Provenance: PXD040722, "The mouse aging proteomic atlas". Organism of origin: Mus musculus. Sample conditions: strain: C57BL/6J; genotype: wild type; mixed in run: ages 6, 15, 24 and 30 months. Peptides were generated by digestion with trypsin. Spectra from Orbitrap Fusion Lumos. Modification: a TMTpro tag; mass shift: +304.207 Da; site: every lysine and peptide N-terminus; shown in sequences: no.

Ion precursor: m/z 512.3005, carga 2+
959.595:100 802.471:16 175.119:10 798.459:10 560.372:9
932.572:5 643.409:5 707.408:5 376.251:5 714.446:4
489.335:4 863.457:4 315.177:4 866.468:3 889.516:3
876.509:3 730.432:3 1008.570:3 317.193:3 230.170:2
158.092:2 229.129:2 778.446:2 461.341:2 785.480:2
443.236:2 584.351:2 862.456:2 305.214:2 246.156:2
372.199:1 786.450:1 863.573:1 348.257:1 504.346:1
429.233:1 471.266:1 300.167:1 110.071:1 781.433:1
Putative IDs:
- ALAM[Oxidation]AAR (firm, 99%)
PTMs: oxidation on M4; Molecular formula: C37[13C]7H79N11[15N]2O12S; Precursor error: -0.3 ppm; Share of listed intensity explained: 28%; Neutral mass: 1022.586 Da
Interpreted peaks: 175.119 y1 | 560.372 b3 | 643.409 b4-CH4SO | 707.408 b4 | 376.251 b1 | 714.446 b5-CH4SO | 489.335 b2 | 317.193 y3 | 158.092 y1-NH3 | 229.129 y2-NH3 | 778.446 b5 | 461.341 a2 | 785.480 b6-CH4SO | 584.351 y6-CH4SO | 305.214 tag ion | 246.156 y2 | 348.257 a1 | 471.266 y5-CH4SO | 300.167 y3-NH3